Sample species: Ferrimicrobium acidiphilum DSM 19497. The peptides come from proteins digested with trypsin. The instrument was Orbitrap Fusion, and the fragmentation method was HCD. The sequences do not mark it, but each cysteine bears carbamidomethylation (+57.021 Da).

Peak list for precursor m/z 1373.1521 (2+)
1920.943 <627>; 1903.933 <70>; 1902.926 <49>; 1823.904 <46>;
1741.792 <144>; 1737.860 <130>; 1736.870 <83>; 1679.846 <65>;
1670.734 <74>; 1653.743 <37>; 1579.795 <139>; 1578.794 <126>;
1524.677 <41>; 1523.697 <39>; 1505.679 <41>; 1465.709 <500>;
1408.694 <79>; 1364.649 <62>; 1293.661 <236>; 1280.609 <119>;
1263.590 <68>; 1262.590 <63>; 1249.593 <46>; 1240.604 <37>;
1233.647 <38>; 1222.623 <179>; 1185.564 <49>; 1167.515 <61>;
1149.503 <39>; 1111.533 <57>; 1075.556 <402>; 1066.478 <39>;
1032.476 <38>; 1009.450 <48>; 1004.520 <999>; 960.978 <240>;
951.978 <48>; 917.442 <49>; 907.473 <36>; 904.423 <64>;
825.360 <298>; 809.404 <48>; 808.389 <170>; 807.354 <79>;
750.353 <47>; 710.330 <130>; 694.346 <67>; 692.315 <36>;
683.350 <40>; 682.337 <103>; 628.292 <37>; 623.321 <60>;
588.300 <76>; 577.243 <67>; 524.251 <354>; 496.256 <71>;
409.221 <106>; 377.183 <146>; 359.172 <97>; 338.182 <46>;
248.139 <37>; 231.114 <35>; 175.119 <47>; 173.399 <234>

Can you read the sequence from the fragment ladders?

Given a precursor m/z of 1373.1521 and a charge of 2+, the neutral mass equals 2744.290 Da.

The y-ion series, read from the C-terminus, with a start of 19.018 (water plus a proton):
y1 175.119: +156.101 = R
y2 338.182: +163.063 = Y
y3 409.221: +71.039 = A
y5 623.321: +214.100 = a gap consistent with D + V
y6 694.346: +71.025 = A
y7 808.389: +114.043 = N
y8 907.473: +99.084 = V
y9 1004.520: +97.047 = P
y10 1075.556: +71.036 = A
y11 1222.623: +147.067 = F
y12 1293.661: +71.038 = A
y13 1408.694: +115.033 = D
y14 1465.709: +57.015 = G
y15 1578.794: +113.085 = L/I
y16 1679.846: +101.052 = T
y17 1736.870: +57.024 = G
y18 1823.904: +87.034 = S
y19 1920.943: +97.039 = P
Spacing between the final y ion and MH+: 824.35 = a stretch that the mass alone does not identify

b-ion series, N-terminus onward, starting at 1.007 (a proton):
b(n) 377.183: +376.176 = a stretch that the mass alone does not identify
b(n) 524.251: +147.068 = F
b(n) 710.330: +186.079 = W
b(n) 825.360: +115.030 = D
b(n) 1009.450: +184.090 = a gap consistent with P + S
b(n) 1066.478: +57.028 = G
b(n) 1167.515: +101.037 = T
b(n) 1280.609: +113.094 = L/I
b(n) 1523.697: +243.088 = a gap consistent with D + Q, or E + N, or G + W
b(n) 1741.792: +218.095 = a gap consistent with A + F

Sequence with mass gaps: [gap 376.176]FWDPSGTLGDAFAPVNA[gap 214.100]AYR. Leu and Ile weigh the same, so both are written L.

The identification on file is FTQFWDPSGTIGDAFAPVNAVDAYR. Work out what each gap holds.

Gap 376.176 -> FTQ (376.175)
Gap 214.100 -> VD (214.095)
Calculated mass 2744.287 Da; observed 2744.290 Da.

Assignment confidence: 0.99
Annotation: 1004.52 y9, 1920.94 y19, 1465.71 y14, 1075.56 y10, 524.25 b4, 825.36 b6, 960.98 y19++, 1293.66 y12, 1222.62 y11, 808.39 y7, 377.18 b3, 1741.79 b16, 1579.80 y15 isotope, 1737.86 y17 isotope, 710.33 b5, 1578.79 y15, 1280.61 b11, 409.22 y3, 682.34 a5, 359.17 b3-H2O, 1736.87 y17, 807.35 b6-H2O, 1408.69 y13, 1670.73 b15, 496.26 a4, 1903.93 y19-NH3, 1263.59 b11-NH3, 694.35 y6, 577.24 QFWD internal, 1679.85 y16, 1262.59 b11-H2O, 1364.65 parent-NH3++, 1167.52 b10, 623.32 y5, 1111.53 y21++, 1902.93 y19-H2O, 951.98 y19-H2O++, 1009.45 b8, 175.12 y1, 338.18 y2, 1823.90 y18, 1505.68 b14-H2O, 1066.48 b9, 1523.70 b14, 1149.50 b10-H2O, 1653.74 b15-NH3, 692.32 b5-H2O, 907.47 y8, 231.11 b2-H2O